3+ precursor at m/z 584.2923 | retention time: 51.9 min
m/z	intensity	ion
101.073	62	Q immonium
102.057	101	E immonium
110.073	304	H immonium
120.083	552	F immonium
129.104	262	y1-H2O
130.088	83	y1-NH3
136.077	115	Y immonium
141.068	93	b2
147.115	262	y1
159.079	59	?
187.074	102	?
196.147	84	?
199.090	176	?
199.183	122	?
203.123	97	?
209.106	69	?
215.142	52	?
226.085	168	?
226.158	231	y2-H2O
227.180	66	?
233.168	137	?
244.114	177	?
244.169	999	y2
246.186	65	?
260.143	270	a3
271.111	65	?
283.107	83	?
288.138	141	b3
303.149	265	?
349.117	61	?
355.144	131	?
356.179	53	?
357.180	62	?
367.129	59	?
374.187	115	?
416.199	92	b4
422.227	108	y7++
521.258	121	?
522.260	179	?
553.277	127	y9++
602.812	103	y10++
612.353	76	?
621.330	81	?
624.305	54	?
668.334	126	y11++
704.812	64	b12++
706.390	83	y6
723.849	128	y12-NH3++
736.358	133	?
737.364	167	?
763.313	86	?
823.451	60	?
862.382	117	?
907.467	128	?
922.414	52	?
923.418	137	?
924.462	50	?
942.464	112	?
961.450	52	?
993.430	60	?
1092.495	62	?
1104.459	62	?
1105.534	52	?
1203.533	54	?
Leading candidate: GT[-18.0106]FQMVFDHYEAVPK (fair, 65%); another sequence or form (speculative, 35%)
Measured neutral mass: 1749.855 Da

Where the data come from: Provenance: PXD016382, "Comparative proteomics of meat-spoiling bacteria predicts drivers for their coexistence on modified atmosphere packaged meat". Protease used: trypsin. The instrument was Q Exactive HF-X, and the fragmentation method was HCD.